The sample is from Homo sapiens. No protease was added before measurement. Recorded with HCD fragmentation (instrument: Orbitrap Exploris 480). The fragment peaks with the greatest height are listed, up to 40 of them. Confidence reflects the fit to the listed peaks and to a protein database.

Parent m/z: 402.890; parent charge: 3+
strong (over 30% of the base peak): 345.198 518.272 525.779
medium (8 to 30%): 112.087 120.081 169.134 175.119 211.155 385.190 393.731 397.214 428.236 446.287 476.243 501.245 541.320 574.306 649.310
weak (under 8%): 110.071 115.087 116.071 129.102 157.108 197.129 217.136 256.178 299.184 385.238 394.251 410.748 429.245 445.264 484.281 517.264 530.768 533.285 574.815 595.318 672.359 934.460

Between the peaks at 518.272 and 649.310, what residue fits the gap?
The gap equals 131.038 and corresponds to methionine (M), which has a residue mass of 131.040.

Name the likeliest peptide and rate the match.
RVFDMLNRR
Chance of being right: 99%

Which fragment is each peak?
175.119: y1, 445.264: y3, 345.198: y5++, 476.243: y7++, 525.779: y8++, 256.178: b2, 518.272: b4, 649.310: b5, 157.108: y1-H2O, 428.236: y3-NH3, 541.320: y4-NH3, 672.359: y5-NH3, 934.460: y7-NH3, 517.264: y8-NH3++, 120.081: b2-NH3++, 385.238: b3-H2O, 501.245: b4-NH3, 397.214: parent-NH3+++, 112.087: immonium R-NH3

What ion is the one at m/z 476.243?
You are looking at y7++ at m/z 476.243, which corresponds to the last 7 residues (FDMLNRR), charge 2+.